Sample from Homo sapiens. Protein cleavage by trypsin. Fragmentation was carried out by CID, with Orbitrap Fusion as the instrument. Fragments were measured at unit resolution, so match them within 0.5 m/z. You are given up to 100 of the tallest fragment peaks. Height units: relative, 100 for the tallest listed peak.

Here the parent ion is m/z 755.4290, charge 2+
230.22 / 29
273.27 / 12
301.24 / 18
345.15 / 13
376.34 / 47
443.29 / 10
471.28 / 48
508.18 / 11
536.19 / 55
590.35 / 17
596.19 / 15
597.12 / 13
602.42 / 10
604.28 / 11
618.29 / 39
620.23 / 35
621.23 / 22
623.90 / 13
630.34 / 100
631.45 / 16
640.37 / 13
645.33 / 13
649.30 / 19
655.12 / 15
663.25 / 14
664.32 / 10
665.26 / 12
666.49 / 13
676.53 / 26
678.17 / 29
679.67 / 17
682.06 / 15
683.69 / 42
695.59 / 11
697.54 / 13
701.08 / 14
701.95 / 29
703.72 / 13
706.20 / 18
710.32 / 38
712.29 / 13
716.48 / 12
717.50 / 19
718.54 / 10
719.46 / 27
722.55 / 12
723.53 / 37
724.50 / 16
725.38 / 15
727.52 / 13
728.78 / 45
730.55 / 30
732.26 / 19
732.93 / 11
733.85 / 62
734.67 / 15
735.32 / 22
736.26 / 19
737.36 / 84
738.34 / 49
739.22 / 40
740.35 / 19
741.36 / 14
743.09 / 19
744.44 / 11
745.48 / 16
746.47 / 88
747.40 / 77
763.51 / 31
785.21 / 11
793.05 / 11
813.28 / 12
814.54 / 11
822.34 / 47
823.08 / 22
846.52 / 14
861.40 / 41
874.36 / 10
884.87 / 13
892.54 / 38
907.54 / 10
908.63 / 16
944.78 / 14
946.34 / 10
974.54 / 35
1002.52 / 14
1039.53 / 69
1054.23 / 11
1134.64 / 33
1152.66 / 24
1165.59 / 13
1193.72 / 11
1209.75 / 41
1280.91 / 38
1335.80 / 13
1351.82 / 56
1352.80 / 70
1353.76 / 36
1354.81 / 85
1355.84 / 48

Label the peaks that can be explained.
376.34 is y1 +K[TMT6plex], 536.19 is y2 +C[Carbamidomethyl], 649.30 is y3 +L, 763.51 is y4 +N, 892.54 is y5 +E, 1039.53 is y6 +F, 1209.75 is y7 +K[Acetyl], 301.24 is b1 +[TMT6plex]-A, 471.28 is b2 +K[Acetyl], 618.29 is b3 +F, 861.40 is b5 +EN, 974.54 is b6 +L, 1134.64 is b7 +C[Carbamidomethyl], 273.27 is a1, 443.29 is a2, 590.35 is a3, 746.47 is p-H2O²⁺

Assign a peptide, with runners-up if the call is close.
[TMT6plex]-AK[Acetyl]FENLC[Carbamidomethyl]K[TMT6plex], confident

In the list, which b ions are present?
b1, b2, b3, b5, b6 and b7.